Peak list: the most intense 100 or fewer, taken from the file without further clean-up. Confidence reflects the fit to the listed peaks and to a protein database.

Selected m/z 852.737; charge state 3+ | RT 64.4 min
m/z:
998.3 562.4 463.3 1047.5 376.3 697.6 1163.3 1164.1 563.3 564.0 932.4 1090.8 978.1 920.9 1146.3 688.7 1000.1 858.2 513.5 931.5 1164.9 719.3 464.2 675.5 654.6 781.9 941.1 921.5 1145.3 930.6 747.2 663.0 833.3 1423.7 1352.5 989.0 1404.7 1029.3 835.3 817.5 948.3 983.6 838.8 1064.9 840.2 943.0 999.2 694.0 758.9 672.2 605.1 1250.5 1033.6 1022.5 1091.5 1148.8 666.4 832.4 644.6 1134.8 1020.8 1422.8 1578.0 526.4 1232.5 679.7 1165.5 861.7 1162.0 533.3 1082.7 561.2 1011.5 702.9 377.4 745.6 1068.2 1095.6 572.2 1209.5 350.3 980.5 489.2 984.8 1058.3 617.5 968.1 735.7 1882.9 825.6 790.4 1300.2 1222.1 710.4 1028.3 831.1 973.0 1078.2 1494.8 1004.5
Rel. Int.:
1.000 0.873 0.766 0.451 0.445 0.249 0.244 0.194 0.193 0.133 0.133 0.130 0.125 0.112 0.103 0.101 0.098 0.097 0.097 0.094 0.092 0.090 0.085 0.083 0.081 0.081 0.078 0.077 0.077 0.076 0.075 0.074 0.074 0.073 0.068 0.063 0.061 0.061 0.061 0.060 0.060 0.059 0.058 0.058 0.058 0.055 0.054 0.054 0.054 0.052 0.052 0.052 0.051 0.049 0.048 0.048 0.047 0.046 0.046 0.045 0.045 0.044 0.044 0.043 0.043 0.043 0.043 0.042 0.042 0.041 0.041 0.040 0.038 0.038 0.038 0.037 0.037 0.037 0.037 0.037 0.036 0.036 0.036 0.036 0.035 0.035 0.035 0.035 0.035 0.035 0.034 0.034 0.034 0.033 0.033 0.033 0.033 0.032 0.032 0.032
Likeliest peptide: WYYFDDSSVSTASEDQIVSK[TMT6plex] (confidence 0.99)
Molecular formula: C112[13C]4H167N24[15N]O40
Explained intensity: 51%
Bond coverage: 10 of 19
Observed mass: 2555.189 Da
Order not shown by the fragments: W1-Y2, F4-S7, S8-V9, T11-A12, S13-Q16
Fragment annotation:
mz,ion
998.3,b17 2+
562.4,y3
463.3,y2
1047.5,y7 or b18 2+
376.3,y1
697.6,y11 2+
563.3,y3 isotope
932.4,b16-H2O 2+
1090.8,b19 2+
688.7,y11-H2O 2+ or y11-NH3 2+
464.2,y2 isotope
675.5,y4
781.9,y13-NH3 2+ or y13-H2O 2+
1250.5,b10
1022.5,y17 2+
1422.8,b12
1232.5,b10-H2O
702.9,b12-H2O 2+
377.4,y1 isotope
350.3,b2
790.4,y13 2+

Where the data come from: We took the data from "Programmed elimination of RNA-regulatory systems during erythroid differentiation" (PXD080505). The study covers Homo sapiens and Mus musculus. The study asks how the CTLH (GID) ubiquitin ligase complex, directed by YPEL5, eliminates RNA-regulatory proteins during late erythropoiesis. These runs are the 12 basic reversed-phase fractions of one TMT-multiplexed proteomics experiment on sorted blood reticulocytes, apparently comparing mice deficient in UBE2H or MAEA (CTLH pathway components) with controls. The proteins had been digested by trypsin. Acquired with CID fragmentation. The fragment scans are low resolution (about ±0.5 m/z).